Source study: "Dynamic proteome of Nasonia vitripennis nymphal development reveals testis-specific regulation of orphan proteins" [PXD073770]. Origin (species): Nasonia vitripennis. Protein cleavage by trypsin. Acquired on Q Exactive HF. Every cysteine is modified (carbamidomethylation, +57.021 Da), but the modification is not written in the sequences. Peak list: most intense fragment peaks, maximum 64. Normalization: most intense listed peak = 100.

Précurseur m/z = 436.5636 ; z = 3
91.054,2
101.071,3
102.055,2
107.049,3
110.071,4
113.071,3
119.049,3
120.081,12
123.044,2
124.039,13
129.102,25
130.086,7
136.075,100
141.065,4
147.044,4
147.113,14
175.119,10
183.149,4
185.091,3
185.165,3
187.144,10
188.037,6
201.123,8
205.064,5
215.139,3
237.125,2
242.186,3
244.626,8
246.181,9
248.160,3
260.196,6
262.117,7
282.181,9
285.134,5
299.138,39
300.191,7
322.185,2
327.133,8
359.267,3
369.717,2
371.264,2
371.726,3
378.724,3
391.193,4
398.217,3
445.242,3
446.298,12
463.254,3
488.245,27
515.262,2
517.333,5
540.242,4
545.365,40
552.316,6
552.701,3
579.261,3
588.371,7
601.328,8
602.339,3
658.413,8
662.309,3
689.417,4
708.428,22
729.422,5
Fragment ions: 175.12 y1, 391.19 y3, 488.25 y4, 244.63 y4++, 601.33 y5, 729.42 y6, 552.32 y9++, 205.06 b2, 579.26 b5, 141.07 b2-CH4SO, 515.26 b5-CH4SO, 102.06 imm. E, 120.08 imm. F
Peptide: GM[+15.9949]FNIKLPSER, confident, 99%
Mods: oxidation on M2
Chemical formula: C57H94N16O17S
Calculated mass: 1306.6704 Da
Precursor error: -1.1 ppm
Explained intensity: 17%
Bond coverage: 6 of 10
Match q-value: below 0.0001
Neutral mass: 1306.669 Da
Stretches of unproven order: G1-M2, F3-I5, S9-E10